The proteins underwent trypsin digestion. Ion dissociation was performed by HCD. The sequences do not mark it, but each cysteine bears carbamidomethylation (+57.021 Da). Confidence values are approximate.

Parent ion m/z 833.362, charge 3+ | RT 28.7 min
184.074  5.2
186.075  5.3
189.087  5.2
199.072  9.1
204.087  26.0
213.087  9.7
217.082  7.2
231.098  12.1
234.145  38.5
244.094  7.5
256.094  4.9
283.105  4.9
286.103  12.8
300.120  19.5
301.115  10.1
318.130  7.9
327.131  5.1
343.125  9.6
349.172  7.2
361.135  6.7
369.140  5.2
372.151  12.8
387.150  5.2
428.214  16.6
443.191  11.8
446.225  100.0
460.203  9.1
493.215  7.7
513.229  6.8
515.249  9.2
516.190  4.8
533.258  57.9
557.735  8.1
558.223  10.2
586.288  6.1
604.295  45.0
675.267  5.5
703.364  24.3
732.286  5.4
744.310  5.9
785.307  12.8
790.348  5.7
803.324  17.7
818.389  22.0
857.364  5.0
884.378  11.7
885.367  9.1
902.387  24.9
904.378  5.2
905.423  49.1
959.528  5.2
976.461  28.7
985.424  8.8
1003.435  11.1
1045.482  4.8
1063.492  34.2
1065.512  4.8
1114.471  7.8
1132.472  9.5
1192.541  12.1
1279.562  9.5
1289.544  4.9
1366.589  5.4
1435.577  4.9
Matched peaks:
y2 +SK 234.145
y3 +D 349.172
y4 +P 446.225
y5 +S 533.258
y6 +A 604.295
y7 +V 703.364
y8 +D 818.389
y9 +S 905.423
y10 +A 976.461
y11 +S 1063.492
y12 +E 1192.541
y13 +S 1279.562
y14 +S 1366.589
b4 301.115
b5 +A 372.151
b6 +A 443.191
b9 +DSS 732.286
b10 +A 803.324
b11 +V 902.387
b12 +T 1003.435
b13 +E 1132.472
b16 +SSE 1435.577
y4-H2O 428.214
y5-H2O 515.249
y6-H2O 586.288
y11-H2O 1045.482
b4-H2O 283.105
b10-H2O 785.307
b11-H2O 884.378
b12-H2O 985.424
b13-H2O 1114.471
ES-CO internal 189.087
ES-H2O internal 199.072
PD internal 213.087
ES internal 217.082
TE internal 231.098
AGD internal 244.094
SPD internal 300.120
TES internal 318.130
ADSS internal 361.135
SPDS internal 387.150
Best hit: GAGDAADSSAVTESSESASDVASPDSK 0.99
Modified residues: none | Elemental formula: C97H156N28O49 | Intensity explained: 81% | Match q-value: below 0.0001 | Measured neutral mass: 2497.064 Da | Residues whose order the peaks leave open: G1-D4, D7-S9, S26-K27